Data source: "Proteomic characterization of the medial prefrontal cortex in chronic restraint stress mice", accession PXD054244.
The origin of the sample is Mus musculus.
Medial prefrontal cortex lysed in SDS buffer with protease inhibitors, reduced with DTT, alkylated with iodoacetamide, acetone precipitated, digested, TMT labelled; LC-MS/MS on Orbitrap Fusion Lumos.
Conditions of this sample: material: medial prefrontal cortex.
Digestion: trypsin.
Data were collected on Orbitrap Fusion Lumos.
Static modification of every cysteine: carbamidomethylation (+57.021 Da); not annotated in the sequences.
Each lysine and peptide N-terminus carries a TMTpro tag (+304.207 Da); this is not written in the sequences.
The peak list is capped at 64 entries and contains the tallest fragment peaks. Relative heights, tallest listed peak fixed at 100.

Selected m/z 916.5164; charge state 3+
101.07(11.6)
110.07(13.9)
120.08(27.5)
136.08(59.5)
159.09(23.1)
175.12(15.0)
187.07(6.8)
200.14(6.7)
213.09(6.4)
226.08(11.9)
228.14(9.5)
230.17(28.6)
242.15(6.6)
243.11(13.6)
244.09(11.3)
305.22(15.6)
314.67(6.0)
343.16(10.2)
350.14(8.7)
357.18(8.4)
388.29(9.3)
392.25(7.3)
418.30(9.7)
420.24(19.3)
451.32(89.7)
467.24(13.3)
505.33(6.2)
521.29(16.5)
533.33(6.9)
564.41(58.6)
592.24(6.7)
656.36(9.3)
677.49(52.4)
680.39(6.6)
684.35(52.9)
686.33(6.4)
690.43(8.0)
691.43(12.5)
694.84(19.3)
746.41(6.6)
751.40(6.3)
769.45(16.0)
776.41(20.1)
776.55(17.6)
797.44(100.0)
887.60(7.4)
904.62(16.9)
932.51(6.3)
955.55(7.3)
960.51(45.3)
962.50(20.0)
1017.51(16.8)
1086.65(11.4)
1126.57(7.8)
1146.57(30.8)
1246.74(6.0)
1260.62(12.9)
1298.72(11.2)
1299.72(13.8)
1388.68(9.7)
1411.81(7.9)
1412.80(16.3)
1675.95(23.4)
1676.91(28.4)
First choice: SEYIYGENQLQDVQVLLK
Chance of being right: 99%
PTMs: only the fixed ones; Calculated mass: 2746.5038 Da; Error: +8.6 ppm; Matched intensity: 62%; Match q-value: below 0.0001; Species: Mus musculus
Identified fragments: y1 451.32, y2 564.41, y3 677.49, y4 776.55, y5 904.62, b1 392.25, b2 521.29, b3 684.35, b4 797.44, b5 960.51, b7 1146.57, b8 1260.62, b9 1388.68, y5-17 887.60, a3 656.36, a4 769.45, a5 932.51, internal GE 187.07, internal VQ-28 200.14, internal EN-18 226.08, internal VQ 228.14, internal QL 242.15, internal NQ 243.11, internal EN 244.09, internal QDV 343.16, internal YGE 350.14, internal LQD 357.18, imm Q 101.07, imm Y 136.08, intact tag 305.22